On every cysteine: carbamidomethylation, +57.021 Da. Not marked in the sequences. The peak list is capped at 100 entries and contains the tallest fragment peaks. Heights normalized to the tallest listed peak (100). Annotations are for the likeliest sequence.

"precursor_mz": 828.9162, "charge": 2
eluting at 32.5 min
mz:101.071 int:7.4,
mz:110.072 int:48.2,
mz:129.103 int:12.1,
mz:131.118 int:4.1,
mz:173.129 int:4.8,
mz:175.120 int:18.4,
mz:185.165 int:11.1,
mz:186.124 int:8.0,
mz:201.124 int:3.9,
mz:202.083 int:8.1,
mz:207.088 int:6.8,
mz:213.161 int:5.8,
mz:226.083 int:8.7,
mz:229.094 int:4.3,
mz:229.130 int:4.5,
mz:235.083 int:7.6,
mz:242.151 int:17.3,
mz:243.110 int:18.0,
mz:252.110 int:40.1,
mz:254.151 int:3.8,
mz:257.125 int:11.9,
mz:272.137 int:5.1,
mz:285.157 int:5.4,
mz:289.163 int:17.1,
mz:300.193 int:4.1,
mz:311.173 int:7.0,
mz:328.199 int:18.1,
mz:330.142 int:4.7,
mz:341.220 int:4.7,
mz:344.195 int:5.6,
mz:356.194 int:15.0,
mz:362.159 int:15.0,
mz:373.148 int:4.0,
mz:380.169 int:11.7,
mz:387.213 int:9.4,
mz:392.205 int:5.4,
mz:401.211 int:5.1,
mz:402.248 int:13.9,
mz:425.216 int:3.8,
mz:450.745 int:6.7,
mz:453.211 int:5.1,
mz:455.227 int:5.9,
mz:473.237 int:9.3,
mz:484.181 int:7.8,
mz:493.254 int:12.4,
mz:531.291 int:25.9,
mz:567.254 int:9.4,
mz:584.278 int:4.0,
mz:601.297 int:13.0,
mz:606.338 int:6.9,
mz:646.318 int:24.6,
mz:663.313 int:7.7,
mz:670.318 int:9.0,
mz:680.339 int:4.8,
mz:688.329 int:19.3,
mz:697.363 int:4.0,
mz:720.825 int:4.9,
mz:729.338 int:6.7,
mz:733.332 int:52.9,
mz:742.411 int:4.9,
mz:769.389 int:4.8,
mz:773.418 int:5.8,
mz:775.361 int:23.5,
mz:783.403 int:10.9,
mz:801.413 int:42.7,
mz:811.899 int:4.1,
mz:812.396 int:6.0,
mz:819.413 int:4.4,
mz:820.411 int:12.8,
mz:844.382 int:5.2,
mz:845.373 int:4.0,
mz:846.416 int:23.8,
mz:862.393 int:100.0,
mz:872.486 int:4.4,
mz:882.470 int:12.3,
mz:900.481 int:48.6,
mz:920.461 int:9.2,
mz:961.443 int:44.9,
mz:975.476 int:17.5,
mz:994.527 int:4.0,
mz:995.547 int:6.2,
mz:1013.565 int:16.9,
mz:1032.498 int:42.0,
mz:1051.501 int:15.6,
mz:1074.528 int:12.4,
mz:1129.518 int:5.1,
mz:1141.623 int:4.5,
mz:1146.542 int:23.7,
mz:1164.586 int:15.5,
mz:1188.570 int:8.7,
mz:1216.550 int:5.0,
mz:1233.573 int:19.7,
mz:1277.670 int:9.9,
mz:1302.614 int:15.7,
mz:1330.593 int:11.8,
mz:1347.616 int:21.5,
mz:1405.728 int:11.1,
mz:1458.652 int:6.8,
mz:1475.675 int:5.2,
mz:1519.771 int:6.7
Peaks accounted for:
- y7, 663.313
- y8, 819.413
- y9, 920.461
- y10, 1051.501
- y11, 1164.586
- y12, 1277.670
- y13, 1405.728
- y14, 1519.771
- b2, 252.110
- b3, 380.169
- b4, 493.254
- b5, 606.338
- b8, 994.527
- b14^2, 769.389
- y4-18, 330.142
- b2-17, 235.083
- b3-18, 362.159
- parent-17^2, 820.411
- int(GGN), 229.094
- int(NQL), 356.194
- immonium Q, 101.071
- immonium H, 110.072
ID: HNQLLMTRPAFGGNT
Confidence in the match: 99%
Formula: C71H113N23O21S
Bonds covered: 9 of 14
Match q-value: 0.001
Observed mass: 1655.818 Da
Termini: one end was not made by the enzyme
Order not fixed by the main ion series: P9-N14

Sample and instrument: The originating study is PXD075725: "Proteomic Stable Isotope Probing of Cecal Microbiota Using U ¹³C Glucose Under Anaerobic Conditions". Experimental condition: organism: mouse cecal microbiota; treatment: 100% U-13C glucose labelling; medium: deoxygenated M9 medium with 0.3 g/L sodium thioglycolate; setting: anaerobic incubation. The proteins were cleaved with trypsin. Fragmentation by HCD; spectra measured on Orbitrap Fusion Lumos.